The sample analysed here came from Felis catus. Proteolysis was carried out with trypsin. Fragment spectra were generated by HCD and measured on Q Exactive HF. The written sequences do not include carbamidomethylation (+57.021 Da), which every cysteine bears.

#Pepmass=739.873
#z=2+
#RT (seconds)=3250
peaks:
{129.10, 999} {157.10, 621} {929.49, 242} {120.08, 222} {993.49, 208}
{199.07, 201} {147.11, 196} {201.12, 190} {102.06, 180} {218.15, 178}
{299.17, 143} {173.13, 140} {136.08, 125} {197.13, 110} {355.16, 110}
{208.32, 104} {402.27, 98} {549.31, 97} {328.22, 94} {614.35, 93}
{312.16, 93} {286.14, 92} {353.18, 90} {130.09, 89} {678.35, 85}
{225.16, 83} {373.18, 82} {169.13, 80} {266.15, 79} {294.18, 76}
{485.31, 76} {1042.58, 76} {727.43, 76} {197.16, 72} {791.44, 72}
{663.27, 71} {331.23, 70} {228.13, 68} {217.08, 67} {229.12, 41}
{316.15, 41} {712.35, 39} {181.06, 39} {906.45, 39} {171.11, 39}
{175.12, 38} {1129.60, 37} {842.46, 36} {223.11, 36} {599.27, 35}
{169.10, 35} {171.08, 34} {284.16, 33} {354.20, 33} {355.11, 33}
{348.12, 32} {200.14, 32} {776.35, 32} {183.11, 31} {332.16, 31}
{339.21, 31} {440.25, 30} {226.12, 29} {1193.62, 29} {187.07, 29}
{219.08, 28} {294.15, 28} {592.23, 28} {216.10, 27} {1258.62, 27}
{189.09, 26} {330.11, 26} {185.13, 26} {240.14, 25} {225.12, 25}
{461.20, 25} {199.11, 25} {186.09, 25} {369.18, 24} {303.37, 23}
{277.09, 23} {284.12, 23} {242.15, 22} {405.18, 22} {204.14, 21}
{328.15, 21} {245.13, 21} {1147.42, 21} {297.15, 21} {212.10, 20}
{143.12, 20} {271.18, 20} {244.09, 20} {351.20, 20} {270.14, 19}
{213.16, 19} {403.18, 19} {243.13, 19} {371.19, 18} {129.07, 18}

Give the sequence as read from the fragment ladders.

Precursor m/z 739.873, charge 2+, neutral mass 1477.731 Da.

From the C-terminus, the y series, with water plus one proton (19.018) as its origin:
y1 147.11: +128.09 = K
y2 218.15: +71.04 = A
y3 331.23: +113.08 = L/I
y4 402.27: +71.04 = A
y5 549.31: +147.04 = M(+15.99)
y6 678.35: +129.04 = E
y7 791.44: +113.09 = L/I
y8 906.45: +115.01 = D
y9 993.49: +87.04 = S
y11 1193.62: +200.13 = possibly L/I + S, or T + V (order not shown)
MH+ - last y ion: 285.12 = a gap, not read here

Start at 1.007 (a proton) and follow the b series from the N-terminus:
b(n) 157.10: +156.09 = possibly R, or G + V (order not shown)
b(n) 286.14: +129.04 = E
b(n) 373.18: +87.04 = S

Joining the ladders at b 373.18 and y 993.49: 113.08 = L/I

The steps fix <gap 156.09>ESLSDLEM[Oxidation]ALAK, where a mass stands for residues that they leave open. Read L as L or I.

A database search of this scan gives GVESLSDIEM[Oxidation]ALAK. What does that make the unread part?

GV weighs 156.090, for the gap of 156.09.
Total: 1477.733 Da calculated, 1477.731 Da from the precursor.

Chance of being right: 0.99
What each peak is: {"E immonium": 102.06, "a2": 129.10, "y1-NH3": 130.09, "y1": 147.11, "b2": 157.10, "int(AL)": 185.13, "int(ES-CO)": 189.09, "int(ES-H2O)": 199.07, "y2-H2O": 200.14, "y2-NH3": 201.12, "int(ES)": 217.08, "y2": 218.15, "int(M[Oxidation]A)": 219.08, "int(IE-H2O)": 225.12, "int(VE)": 229.12, "int(IE)": 243.13, "int(EM[Oxidation])": 277.09, "b3": 286.14, "int(VES)": 316.15, "int(EM[Oxidation]A-H2O)": 330.11, "y3": 331.23, "int(M[Oxidation]AL)": 332.16, "int(EM[Oxidation]A)": 348.12, "b4-H2O": 355.16, "b4": 373.18, "y4": 402.27, "int(IEM[Oxidation]A)": 461.20, "y5-CH4SO": 485.31, "y5": 549.31, "y6-CH4SO": 614.35, "y6": 678.35, "y7": 791.44, "y8-CH4SO": 842.46, "y8": 906.45, "y9-CH4SO": 929.49, "y9": 993.49, "y10-CH4SO": 1042.58, "y11": 1193.62}